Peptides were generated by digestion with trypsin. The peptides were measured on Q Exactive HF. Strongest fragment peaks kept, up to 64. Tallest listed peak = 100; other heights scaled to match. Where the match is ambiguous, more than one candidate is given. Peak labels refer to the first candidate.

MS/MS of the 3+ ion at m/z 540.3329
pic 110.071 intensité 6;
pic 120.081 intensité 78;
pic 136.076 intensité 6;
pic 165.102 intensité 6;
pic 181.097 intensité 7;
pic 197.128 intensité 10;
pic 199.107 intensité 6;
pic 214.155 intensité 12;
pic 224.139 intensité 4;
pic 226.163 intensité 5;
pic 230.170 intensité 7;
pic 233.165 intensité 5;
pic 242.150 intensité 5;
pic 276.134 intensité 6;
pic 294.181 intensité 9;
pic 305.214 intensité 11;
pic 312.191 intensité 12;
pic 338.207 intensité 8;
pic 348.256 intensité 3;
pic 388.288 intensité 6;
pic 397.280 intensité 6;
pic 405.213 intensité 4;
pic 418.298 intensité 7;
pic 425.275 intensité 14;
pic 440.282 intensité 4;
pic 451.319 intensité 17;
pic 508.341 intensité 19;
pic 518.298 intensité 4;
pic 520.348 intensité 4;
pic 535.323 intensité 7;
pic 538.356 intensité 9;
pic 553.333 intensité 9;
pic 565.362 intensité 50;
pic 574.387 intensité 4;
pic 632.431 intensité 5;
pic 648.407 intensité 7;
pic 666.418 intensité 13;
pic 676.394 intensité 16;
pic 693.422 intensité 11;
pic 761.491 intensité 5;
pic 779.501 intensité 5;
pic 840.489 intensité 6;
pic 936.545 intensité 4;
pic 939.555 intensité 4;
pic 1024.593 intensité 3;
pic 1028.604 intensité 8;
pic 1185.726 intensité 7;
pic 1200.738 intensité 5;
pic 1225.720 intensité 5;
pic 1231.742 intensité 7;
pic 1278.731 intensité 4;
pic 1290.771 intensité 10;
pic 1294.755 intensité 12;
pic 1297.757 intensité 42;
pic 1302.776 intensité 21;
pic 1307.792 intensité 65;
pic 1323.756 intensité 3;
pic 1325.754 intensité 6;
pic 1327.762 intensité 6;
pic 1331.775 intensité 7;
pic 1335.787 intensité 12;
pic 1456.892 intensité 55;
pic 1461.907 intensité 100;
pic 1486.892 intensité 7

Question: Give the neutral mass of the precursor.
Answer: 1617.977 Da, calculated as (m/z − 1.00728) × 3.

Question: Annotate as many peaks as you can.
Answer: 120.081 -> F immonium | 565.362 -> y3+ | 508.341 -> y2+ | 451.319 -> y1+ | 676.394 -> y4-NH3+ | 425.275 -> internal LPTL | 666.418 -> b6+ | 312.191 -> internal LPT | 214.155 -> a2+ | 305.214 -> whole tag | 693.422 -> y4+ | 538.356 -> internal PTLIL | 294.181 -> internal LPT-H2O | 553.333 -> b5+ | 648.407 -> b6-H2O+ | 535.323 -> b5-H2O+ | 840.489 -> y5+ | 242.150 -> b2+ | 761.491 -> b7-H2O+ | 779.501 -> b7+ | 226.163 -> y1++ | 224.139 -> b2-H2O+ | 936.545 -> y6-NH3+

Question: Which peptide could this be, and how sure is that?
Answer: QLPTLILFQGGK[+304.2071]
Confidence: confident

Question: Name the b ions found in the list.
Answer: b2, b5, b6 and b7.

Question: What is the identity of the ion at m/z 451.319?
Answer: The peak at m/z 451.319 comes from y1+, that is, the last residue (K), charge 1+.